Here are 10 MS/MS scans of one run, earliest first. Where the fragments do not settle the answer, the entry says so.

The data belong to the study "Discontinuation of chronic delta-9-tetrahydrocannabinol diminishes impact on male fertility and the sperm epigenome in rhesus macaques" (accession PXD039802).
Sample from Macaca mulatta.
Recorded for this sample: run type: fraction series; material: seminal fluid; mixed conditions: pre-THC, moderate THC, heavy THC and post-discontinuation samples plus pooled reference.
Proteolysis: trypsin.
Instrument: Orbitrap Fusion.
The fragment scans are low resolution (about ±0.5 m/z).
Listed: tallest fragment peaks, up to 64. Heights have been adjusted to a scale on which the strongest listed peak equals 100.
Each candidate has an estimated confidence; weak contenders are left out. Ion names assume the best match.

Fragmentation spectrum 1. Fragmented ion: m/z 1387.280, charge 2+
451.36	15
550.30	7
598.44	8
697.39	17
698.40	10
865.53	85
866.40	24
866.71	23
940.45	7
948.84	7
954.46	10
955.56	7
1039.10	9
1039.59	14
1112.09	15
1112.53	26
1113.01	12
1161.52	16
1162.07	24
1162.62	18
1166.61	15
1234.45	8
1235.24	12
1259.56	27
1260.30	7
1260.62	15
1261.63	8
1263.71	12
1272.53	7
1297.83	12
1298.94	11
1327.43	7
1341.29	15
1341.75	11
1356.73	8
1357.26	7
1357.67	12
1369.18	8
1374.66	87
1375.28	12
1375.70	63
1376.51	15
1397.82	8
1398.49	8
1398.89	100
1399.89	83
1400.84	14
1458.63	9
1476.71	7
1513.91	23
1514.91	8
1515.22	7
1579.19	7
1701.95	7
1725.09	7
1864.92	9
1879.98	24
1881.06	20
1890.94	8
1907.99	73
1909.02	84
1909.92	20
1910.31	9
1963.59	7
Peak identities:
| m/z | ion |
|---|---|
| 451.36 | y1+ |
| 550.30 | y2+ |
| 697.39 | y3+ |
| 865.53 | y5+ |
| 1297.83 | y6+ |
| 1398.89 | y7+ |
| 1513.91 | y8+ |
| 1039.59 | y12++ |
| 1166.61 | y14++ |
| 598.44 | b2+ |
| 1259.56 | b7+ |
| 1374.66 | b8+ |
| 1907.99 | b10+ |
| 954.46 | b10++ |
| 1112.09 | b13++ |
| 1112.53 | b6-H2O+ |
| 1356.73 | b8-H2O+ |
| 1357.67 | b8-NH3+ |
| 1458.63 | b9-NH3+ |
| 1890.94 | b10-NH3+ |
| 1879.98 | a10+ |
| 866.40 | y5+ 13C |
| 1298.94 | y6+ 13C |
| 1399.89 | y7+ 13C |
| 1514.91 | y8+ 13C |
| 1909.02 | b10+ 13C |
Top candidate: [TMTpro]-HRPQC[Carbamidomethyl]FEDTK[TMTpro]PAFVK[TMTpro] picked at isotope +1 (98%)
Monoisotopic mass: 2771.5363 Da; Explained intensity: 63%; Backbone bonds with an ion: 10 of 14

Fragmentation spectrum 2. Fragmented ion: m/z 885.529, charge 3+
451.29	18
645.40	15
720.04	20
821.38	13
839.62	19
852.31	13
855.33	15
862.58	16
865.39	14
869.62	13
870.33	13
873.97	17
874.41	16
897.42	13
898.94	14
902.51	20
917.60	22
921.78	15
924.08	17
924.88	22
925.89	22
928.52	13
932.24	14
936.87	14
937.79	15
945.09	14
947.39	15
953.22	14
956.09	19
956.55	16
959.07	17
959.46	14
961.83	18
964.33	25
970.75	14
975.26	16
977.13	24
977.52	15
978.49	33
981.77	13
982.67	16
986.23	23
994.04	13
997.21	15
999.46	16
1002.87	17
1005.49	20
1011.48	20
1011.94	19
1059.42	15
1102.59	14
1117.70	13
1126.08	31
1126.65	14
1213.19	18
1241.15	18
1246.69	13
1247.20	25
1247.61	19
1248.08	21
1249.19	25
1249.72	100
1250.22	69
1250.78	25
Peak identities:
| m/z | ion |
|---|---|
| 451.29 | y1+ |
| 821.38 | y4+ |
| 720.04 | y7++ |
| 1005.49 | y12++ |
| 1126.08 | y14++ |
| 645.40 | b3+ |
| 1117.70 | b7+ |
| 917.60 | b11++ |
| 981.77 | b12++ |
| 1102.59 | b14++ |
Top candidate: [TMTpro]-VLQTEELVANK[TMTpro]QQNK[TMTpro] (35%)

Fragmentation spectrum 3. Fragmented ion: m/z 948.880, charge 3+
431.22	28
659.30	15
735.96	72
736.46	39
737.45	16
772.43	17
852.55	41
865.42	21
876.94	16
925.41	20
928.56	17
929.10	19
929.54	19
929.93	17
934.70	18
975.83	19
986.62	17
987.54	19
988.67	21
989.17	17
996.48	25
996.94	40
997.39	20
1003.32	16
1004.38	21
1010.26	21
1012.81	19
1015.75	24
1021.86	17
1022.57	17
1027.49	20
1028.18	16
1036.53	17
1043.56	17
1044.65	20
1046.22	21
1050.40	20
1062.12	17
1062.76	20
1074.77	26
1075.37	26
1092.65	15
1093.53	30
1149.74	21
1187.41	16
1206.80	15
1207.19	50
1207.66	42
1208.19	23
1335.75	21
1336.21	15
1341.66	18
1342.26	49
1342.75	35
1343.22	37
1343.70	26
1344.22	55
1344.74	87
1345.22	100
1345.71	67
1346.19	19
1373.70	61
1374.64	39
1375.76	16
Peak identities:
| m/z | ion |
|---|---|
| 431.22 | y3+ |
| 659.30 | y5+ |
| 772.43 | y6+ |
| 986.62 | y8+ |
| 1373.70 | y11+ |
| 996.94 | y14++ |
| 852.55 | b2+ |
| 865.42 | b7++ |
| 929.54 | b8++ |
| 1036.53 | b10++ |
| 1093.53 | b11++ |
| 1149.74 | b12++ |
| 1207.19 | b13++ |
| 1335.75 | b15++ |
| 735.96 | b5++ or y12-H2O++ |
| 1374.64 | y11+ 13C |
Top candidate: [TMTpro]-K[TMTpro]DK[TMTpro]ADC[Carbamidomethyl]VQTLLLDQQR picked at isotope +1 (99%)
Monoisotopic mass: 2842.6156 Da; Explained intensity: 29%; Backbone bonds with an ion: 9 of 15

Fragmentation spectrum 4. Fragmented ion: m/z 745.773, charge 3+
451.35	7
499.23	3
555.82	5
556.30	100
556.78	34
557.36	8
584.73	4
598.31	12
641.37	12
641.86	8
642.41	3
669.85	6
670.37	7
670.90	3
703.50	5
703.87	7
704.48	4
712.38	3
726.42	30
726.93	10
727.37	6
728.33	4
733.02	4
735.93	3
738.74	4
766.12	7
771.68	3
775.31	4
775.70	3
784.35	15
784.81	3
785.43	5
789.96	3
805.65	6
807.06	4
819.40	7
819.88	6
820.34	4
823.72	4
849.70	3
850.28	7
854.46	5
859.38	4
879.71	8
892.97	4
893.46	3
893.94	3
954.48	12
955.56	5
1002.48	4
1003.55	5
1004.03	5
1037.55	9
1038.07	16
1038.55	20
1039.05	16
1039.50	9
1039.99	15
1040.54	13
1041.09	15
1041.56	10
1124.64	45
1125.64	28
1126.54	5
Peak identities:
| m/z | ion |
|---|---|
| 451.35 | y1+ |
| 598.31 | y2+ |
| 784.35 | y4+ |
| 954.48 | y6+ |
| 1124.64 | y8+ |
| 556.30 | b4++ |
| 641.37 | b6++ |
| 669.85 | b7++ |
| 726.42 | b8++ |
| 892.97 | b11++ |
| 955.56 | y6+ 13C |
| 1125.64 | y8+ 13C |
Top candidate: [TMTpro]-K[TMTpro]VC[Carbamidomethyl]N[Deamidated]GIGIGEFK[TMTpro] (95%)
Monoisotopic mass: 2234.2915 Da; Explained intensity: 43%; Backbone bonds with an ion: 6 of 11

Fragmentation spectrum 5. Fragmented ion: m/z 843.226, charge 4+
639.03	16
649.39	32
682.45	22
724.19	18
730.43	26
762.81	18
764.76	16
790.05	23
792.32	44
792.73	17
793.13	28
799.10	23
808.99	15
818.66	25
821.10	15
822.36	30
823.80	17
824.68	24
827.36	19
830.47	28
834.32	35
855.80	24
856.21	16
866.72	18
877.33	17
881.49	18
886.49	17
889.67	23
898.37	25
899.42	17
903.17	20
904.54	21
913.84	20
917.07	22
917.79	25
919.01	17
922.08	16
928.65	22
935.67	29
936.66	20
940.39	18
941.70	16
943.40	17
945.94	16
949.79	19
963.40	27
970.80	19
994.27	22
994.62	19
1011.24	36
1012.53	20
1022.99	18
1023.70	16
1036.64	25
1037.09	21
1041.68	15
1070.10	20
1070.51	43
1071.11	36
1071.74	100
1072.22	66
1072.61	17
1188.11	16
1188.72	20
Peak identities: no assignments
Top candidate: not identified

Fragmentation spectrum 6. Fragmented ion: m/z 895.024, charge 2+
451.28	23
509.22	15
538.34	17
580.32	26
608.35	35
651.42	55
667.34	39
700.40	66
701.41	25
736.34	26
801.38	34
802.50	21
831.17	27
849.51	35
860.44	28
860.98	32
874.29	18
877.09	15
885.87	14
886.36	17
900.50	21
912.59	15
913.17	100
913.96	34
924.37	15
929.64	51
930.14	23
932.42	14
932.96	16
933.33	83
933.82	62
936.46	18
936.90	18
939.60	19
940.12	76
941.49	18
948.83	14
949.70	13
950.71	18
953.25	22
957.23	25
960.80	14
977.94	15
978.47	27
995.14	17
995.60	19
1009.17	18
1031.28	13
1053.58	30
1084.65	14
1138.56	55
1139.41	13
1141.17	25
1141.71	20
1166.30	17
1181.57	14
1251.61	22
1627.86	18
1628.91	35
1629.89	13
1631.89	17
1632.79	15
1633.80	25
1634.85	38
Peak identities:
| m/z | ion |
|---|---|
| 451.28 | y1+ |
| 538.34 | y2+ |
| 651.42 | y3+ |
| 1053.58 | y7+ |
| 1181.57 | y8+ |
| 509.22 | b2+ |
| 608.35 | b3+ |
| 736.34 | b4+ |
| 849.51 | b5+ |
| 936.46 | b6+ |
| 1138.56 | b8+ |
| 1251.61 | b9+ |
| 580.32 | a3+ |
| 995.60 | a7+ |
| 885.87 | p-H2O++ |
| 1139.41 | b8+ 13C |
Top candidate: [TMTpro]-GFVQLSSDLSK[TMTpro] (99%)
Monoisotopic mass: 1788.0278 Da; Explained intensity: 24%; Backbone bonds with an ion: 8 of 10

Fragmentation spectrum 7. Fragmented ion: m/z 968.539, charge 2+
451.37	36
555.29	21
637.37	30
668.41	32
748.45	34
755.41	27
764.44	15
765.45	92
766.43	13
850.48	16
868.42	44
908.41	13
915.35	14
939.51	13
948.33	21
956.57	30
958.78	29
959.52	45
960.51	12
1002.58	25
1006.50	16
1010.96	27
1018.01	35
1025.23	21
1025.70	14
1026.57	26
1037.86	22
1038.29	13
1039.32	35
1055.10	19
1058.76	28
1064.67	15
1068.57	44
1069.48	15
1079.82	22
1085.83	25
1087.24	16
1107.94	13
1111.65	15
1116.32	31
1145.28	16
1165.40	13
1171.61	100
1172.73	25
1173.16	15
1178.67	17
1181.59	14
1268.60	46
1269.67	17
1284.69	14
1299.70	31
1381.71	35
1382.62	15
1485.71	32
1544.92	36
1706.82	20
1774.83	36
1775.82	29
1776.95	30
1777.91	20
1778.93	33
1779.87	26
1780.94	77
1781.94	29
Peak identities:
| m/z | ion |
|---|---|
| 451.37 | y1+ |
| 637.37 | y2+ |
| 765.45 | y3+ |
| 1068.57 | y6+ |
| 1181.59 | y7+ |
| 1268.60 | y8+ |
| 1381.71 | y9+ |
| 1544.92 | y10+ |
| 555.29 | b2+ |
| 668.41 | b3+ |
| 755.41 | b4+ |
| 868.42 | b5+ |
| 1171.61 | b8+ |
| 1299.70 | b9+ |
| 1485.71 | b10+ |
| 748.45 | y3-NH3+ |
| 850.48 | b5-H2O+ |
| 959.52 | p-H2O++ |
| 766.43 | y3+ 13C |
| 1069.48 | y6+ 13C |
| 1172.73 | b8+ 13C |
| 1269.67 | y8+ 13C |
| 1382.62 | y9+ 13C |
Top candidate: [TMTpro]-SYLSLTSDQWK[TMTpro] (99%)
Monoisotopic mass: 1935.0599 Da; Explained intensity: 46%; Backbone bonds with an ion: 8 of 10

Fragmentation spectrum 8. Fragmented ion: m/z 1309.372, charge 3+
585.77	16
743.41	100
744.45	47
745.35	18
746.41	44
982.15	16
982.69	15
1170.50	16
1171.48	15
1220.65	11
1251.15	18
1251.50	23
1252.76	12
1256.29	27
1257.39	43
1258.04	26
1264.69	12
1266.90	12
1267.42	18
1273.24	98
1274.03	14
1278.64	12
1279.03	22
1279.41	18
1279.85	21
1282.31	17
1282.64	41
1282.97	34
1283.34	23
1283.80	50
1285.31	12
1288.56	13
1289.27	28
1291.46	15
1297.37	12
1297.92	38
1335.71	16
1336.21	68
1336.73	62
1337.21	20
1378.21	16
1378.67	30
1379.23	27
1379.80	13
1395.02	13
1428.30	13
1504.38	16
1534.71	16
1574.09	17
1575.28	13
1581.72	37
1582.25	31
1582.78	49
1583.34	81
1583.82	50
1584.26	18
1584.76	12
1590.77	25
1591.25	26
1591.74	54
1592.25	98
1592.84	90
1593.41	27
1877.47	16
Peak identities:
| m/z | ion |
|---|---|
| 743.41 | y6+ |
| 1170.50 | y9+ |
| 585.77 | y9++ |
| 1285.31 | y10+ |
| 1273.24 | y19++ |
| 1590.77 | y24++ |
| 746.41 | b4+ |
| 1378.67 | b19++ |
| 1534.71 | b21++ |
| 1592.25 | b22++ |
| 1251.15 | b27+++ |
| 1267.42 | y10-H2O+ |
| 1264.69 | y19-H2O++ |
| 1582.78 | b22-H2O++ |
| 744.45 | y6+ 13C |
Top candidate: [TMTpro]-NVLDC[Carbamidomethyl]C[Carbamidomethyl]ISLLTESSLK[TMTpro]PTDRRDPVLVC[Carbamidomethyl]R picked at isotope +1 (90%)
Monoisotopic mass: 3924.0880 Da; Explained intensity: 31%; Backbone bonds with an ion: 7 of 27

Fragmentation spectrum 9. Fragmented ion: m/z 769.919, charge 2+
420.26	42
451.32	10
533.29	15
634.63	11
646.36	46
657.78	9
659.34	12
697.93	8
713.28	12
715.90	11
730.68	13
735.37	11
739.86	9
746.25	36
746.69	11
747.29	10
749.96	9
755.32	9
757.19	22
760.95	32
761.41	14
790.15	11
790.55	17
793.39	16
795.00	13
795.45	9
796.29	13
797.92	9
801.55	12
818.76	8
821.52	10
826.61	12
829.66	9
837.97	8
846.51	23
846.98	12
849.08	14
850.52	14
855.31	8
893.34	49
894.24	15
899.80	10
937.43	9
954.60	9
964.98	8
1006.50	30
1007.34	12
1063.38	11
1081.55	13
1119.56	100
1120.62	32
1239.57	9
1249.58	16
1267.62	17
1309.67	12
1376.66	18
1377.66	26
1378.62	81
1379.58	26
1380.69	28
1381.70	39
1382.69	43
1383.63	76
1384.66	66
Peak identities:
| m/z | ion |
|---|---|
| 746.25 | y7+ |
| 893.34 | y8+ |
| 1006.50 | y9+ |
| 1119.56 | y10+ |
| 420.26 | b1+ |
| 533.29 | b2+ |
| 646.36 | b3+ |
| 793.39 | b4+ |
| 850.52 | b5+ |
| 937.43 | b6+ |
| 1081.55 | b8+ |
| 1267.62 | b9+ |
| 1249.58 | b9-H2O+ |
| 760.95 | p-H2O++ |
| 894.24 | y8+ 13C |
| 1007.34 | y9+ 13C |
| 1120.62 | y10+ 13C |
Top candidate: [TMTpro]-DLLFGSGSWPR (99%)
Monoisotopic mass: 1537.8214 Da; Explained intensity: 37%; Backbone bonds with an ion: 8 of 10

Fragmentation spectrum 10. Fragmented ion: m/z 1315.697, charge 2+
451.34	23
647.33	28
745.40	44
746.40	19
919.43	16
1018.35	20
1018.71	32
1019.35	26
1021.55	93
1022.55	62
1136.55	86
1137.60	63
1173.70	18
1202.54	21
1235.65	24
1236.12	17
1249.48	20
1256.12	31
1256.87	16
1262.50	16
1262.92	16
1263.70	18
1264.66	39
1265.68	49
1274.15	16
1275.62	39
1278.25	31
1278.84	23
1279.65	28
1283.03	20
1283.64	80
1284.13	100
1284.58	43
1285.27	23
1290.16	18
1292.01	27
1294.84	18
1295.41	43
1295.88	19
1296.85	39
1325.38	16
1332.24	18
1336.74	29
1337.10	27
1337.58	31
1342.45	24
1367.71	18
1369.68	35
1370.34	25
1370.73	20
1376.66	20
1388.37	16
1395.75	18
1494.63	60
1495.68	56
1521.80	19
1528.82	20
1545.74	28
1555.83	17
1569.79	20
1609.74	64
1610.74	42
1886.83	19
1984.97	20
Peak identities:
| m/z | ion |
|---|---|
| 451.34 | y1+ |
| 745.40 | y3+ |
| 1021.55 | y5+ |
| 1136.55 | y6+ |
| 1235.65 | y7+ |
| 647.33 | b3+ |
| 919.43 | b6+ |
| 1018.35 | b7+ |
| 1264.66 | b9+ |
| 1395.75 | b10+ |
| 1494.63 | b11+ |
| 1609.74 | b12+ |
| 746.40 | y3+ 13C |
| 1022.55 | y5+ 13C |
| 1137.60 | y6+ 13C |
| 1495.68 | b11+ 13C |
| 1610.74 | b12+ 13C |
Top candidate: [TMTpro]-NLDSNAVM[Oxidation]VMVN[Deamidated]YIFFK[TMTpro] (98%)
Monoisotopic mass: 2629.3781 Da; Explained intensity: 37%; Backbone bonds with an ion: 9 of 16